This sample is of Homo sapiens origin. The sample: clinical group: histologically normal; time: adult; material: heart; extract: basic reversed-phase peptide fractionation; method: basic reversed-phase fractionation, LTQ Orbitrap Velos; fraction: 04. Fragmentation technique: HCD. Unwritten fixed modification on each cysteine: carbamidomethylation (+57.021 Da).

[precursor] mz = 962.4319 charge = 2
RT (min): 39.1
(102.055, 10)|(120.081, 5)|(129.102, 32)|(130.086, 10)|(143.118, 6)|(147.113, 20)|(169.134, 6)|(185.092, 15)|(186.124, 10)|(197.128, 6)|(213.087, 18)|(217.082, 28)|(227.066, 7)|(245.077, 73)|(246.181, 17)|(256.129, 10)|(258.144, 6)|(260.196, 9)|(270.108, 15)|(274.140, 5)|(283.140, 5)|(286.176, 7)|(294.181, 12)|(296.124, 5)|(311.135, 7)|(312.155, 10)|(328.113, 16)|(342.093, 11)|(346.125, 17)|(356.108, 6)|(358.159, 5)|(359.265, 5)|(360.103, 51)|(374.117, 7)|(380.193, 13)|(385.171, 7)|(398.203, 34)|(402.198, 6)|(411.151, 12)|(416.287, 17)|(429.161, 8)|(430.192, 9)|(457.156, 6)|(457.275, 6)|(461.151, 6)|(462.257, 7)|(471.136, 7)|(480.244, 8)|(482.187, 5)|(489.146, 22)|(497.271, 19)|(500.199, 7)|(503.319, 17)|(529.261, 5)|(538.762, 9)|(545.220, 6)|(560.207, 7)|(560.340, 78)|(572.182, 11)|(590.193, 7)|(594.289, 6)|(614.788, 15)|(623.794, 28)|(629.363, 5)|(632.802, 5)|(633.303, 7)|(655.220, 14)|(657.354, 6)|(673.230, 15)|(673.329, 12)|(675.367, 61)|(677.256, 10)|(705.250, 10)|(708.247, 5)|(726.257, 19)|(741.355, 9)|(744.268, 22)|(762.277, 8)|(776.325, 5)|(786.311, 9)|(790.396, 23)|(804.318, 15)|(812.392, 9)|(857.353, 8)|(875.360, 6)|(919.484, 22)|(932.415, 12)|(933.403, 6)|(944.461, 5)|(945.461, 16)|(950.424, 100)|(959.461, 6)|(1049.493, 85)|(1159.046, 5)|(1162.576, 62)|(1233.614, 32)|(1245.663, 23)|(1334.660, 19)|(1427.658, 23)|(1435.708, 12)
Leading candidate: DEDETTALVCDN[Deamidated]GSGLVK [confident]
Mods: deamidation on N12; Elemental formula: C77H126N20O35S; Calculated monoisotopic mass: 1922.8415 Da; Precursor error: +4.0 ppm; Intensity explained: 62%; From protein: Actin, alpha skeletal muscle (ACTA1, P68133); Order not shown by the fragments: D1-E2
Labelled peaks: 147.11 -> y1 | 246.18 -> y2 | 359.27 -> y3 | 416.29 -> y4 | 503.32 -> y5 | 560.34 -> y6 | 675.37 -> y7 | 790.40 -> y8 | 950.42 -> y9 | 1049.49 -> y10 | 1162.58 -> y11 | 1233.61 -> y12 | 1334.66 -> y13 | 1435.71 -> y14 | 245.08 -> b2 | 360.10 -> b3 | 489.15 -> b4 | 590.19 -> b5 | 762.28 -> b7 | 875.36 -> b8 | 129.10 -> y1-H2O | 130.09 -> y1-NH3 | 657.35 -> y7-H2O | 932.42 -> y9-H2O | 933.40 -> y9-NH3 | 227.07 -> b2-H2O | 342.09 -> b3-H2O | 471.14 -> b4-H2O | 572.18 -> b5-H2O | 673.23 -> b6-H2O | 744.27 -> b7-H2O | 857.35 -> b8-H2O | 217.08 -> a2 | 461.15 -> a4 | 256.13 -> internal TTA-H2O | 258.14 -> internal SGL | 274.14 -> internal TTA | 286.18 -> internal TAL | 328.11 -> internal DET-H2O | 346.13 -> internal DET | 356.11 -> internal EDE-H2O | 374.12 -> internal EDE | 102.06 -> Imm-E